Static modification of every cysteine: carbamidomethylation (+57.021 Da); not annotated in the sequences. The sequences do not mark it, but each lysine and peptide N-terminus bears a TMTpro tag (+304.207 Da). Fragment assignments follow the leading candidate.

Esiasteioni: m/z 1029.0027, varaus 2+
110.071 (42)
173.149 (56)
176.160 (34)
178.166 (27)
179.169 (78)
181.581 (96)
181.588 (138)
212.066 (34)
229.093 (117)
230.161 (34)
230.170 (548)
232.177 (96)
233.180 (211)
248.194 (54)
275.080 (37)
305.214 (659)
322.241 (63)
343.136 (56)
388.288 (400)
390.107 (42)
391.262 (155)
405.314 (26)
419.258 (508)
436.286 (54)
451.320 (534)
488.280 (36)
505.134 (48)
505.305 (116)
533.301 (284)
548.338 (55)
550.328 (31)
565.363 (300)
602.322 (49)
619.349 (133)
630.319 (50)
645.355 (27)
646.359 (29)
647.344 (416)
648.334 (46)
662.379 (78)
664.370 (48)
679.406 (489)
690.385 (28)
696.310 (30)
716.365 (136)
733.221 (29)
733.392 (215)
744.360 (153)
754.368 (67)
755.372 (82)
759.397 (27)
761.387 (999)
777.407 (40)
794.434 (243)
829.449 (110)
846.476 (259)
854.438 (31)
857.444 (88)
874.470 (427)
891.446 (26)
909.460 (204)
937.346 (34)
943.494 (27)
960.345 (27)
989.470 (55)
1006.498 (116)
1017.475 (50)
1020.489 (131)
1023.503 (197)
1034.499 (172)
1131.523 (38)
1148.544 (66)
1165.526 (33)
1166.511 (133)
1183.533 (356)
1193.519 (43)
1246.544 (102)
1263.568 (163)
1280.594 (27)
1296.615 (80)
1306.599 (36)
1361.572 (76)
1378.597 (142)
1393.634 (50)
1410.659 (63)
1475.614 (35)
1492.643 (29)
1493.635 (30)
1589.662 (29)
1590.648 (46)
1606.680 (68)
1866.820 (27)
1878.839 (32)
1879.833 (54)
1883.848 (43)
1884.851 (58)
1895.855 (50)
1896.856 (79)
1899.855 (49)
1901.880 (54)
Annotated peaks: 451.320 -> y1 +K; 565.363 -> y2 +N; 679.406 -> y3 +N; 794.434 -> y4 +D; 909.460 -> y5 +D; 1023.503 -> y6 +N; 1183.533 -> y7 +C; 1296.615 -> y8 +I; 1410.659 -> y9 +N; 419.258 -> b1 +N; 533.301 -> b2 +N; 647.344 -> b3 +N; 761.387 -> b4 +N; 874.470 -> b5 +I; 1034.499 -> b6 +C; 1148.544 -> b7 +N; 1263.568 -> b8 +D; 1378.597 -> b9 +D; 1492.643 -> b10 +N; 1606.680 -> b11 +N; 548.338 -> y2-NH3; 662.379 -> y3-NH3; 777.407 -> y4-NH3; 891.446 -> y5-H2O; 1165.526 -> y7-H2O; 1166.511 -> y7-NH3; 1393.634 -> y9-NH3; 630.319 -> b3-NH3; 744.360 -> b4-NH3; 857.444 -> b5-NH3; 1017.475 -> b6-NH3; 1131.523 -> b7-NH3; 1246.544 -> b8-NH3; 1361.572 -> b9-NH3; 1475.614 -> b10-NH3; 1589.662 -> b11-NH3; 391.262 -> a1; 505.305 -> a2; 619.349 -> a3; 733.392 -> a4; 846.476 -> a5; 1020.489 -> p-NH3^2; 229.093 -> internal NN; 275.080 -> internal CN; 343.136 -> internal NNN; 390.107 -> internal CND; 505.134 -> internal CNDD; 305.214 -> cleaved tag; 1493.635 -> b10 iso1
Peptide: NNNNICNDDNNK
Assignment confidence: 99%
Modified residues: only the fixed ones
Intensity explained: 71%
Bond coverage: 11 of 11
From protein: RING zinc finger protein, putative (PF3D7_1405700, Q8IM37)
Protein positions: 105-116
Precursor neutral mass: 2055.991 Da
Order not fixed by the main ion series: none

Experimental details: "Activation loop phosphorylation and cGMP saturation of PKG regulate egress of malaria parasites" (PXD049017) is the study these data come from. The biological material was derived from Plasmodium falciparum 3D7. Sample details: strain: 3D7; material: schizonts; treatment: compound 2 for 2 h then washout for 15 min; extract: phosphopeptides (SMOAC TiO2 and Fe-NTA), high pH reversed-phase fraction; tmt mix: PKG-GFP control, pkg T695A and pkg T695E lines (rapamycin treated), 3 biological x 2 technical replicates; fraction: 4. The digest was prepared with trypsin. MS instrument: Orbitrap Eclipse | fragmentation: HCD.